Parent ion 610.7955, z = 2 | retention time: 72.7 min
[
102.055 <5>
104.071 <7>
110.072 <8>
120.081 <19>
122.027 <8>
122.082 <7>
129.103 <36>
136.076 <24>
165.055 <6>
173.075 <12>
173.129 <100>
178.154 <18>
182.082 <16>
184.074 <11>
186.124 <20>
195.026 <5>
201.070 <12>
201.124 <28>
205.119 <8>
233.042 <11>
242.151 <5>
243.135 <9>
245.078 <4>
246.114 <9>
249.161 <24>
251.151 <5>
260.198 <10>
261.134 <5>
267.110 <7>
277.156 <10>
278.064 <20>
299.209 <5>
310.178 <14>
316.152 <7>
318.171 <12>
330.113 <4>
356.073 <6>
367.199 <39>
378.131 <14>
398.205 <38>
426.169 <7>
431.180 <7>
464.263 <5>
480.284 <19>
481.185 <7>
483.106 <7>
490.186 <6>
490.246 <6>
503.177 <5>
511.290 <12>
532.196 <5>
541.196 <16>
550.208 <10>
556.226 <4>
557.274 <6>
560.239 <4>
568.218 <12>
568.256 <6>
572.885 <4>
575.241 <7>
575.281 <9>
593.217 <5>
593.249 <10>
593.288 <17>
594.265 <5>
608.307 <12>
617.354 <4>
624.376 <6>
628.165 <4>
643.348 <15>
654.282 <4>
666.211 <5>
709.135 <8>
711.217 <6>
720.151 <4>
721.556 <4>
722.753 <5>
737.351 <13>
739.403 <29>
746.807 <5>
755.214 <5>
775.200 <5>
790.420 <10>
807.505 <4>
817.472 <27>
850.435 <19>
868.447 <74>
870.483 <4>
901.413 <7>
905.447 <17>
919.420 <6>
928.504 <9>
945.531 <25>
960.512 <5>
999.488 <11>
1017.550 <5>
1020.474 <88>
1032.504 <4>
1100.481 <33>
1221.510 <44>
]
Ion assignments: y1 +Y 182.082, y2 +K 310.178, y3 +G 367.199, y4 +I 480.284, y5 +Y 643.348, y6 +F 790.420, y7 +D 905.447, y8 +D 1020.474, b2 +SL 201.124, b3 +D 316.152, b4 +D 431.180, b5-18 560.239, a2 173.129, int IGK 299.209, int DDF 378.131, int DFY 426.169, int DDFY 541.196, imm F 120.081, imm Y 136.076
Sequence: SLDDFYIGKY
Posterior probability: 0.99
Other candidates: none
Modifications: none; Precursor error: +0.3 ppm; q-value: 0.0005

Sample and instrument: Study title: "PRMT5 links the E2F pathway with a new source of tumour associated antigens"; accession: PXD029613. The sample was obtained from Homo sapiens. The sample: strain: HCT116; material: colon cancer cells. There was no protease digestion in this experiment. MS instrument: Orbitrap Fusion Lumos.